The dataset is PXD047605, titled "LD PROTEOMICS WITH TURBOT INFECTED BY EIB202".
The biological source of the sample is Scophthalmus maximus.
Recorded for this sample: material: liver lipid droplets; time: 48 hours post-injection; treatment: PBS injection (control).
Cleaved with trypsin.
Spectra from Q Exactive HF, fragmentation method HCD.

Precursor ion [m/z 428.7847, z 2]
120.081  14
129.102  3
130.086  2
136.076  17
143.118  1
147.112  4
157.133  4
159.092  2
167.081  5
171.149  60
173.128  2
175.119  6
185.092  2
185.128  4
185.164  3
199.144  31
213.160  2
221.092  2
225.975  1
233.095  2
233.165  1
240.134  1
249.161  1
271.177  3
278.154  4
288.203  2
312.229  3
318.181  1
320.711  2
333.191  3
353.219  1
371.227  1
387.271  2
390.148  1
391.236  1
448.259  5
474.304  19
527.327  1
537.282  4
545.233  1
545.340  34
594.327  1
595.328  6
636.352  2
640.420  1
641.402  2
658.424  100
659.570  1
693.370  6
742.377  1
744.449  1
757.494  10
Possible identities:
#1 VVLASVLR: firm
Mods: none; Molecular formula: C39H73N11O10; Theoretical neutral mass: 855.5542 Da; Share of listed intensity explained: 74%; Stretches of unproven order: none
Assigned peaks:
- 658.424: y6
- 171.149: a2
- 545.340: y5
- 199.144: b2
- 474.304: y4
- 757.494: y7
- 175.119: y1
- 157.133: internal-LA-CO
- 185.128: internal-LA
- 185.164: internal-VL-CO
- 312.229: b3
- 271.177: y2-NH3
- 213.160: internal-VL
- 387.271: y3
- 641.402: y6-NH3
- 288.203: y2
- 320.711: y6-H2O++
- 640.420: y6-H2O
- 371.227: internal-VLAS
- 527.327: y5-H2O